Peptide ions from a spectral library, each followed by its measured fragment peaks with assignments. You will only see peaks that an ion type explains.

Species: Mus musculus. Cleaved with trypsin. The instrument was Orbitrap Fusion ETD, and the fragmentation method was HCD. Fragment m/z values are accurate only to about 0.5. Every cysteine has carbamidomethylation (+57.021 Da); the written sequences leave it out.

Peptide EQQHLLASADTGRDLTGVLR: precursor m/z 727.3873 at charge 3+
544.32|45[y10^2]  544.96|19[y5]  601.53|13[y11^2]  636.11|48[b5]  716.44|74[y14^2]  773.12|100[y7 or y15^2]  803.21|36[b7-NH3]  829.70|71[y16^2]  898.18|70[y17^2]
Certainty: 0.99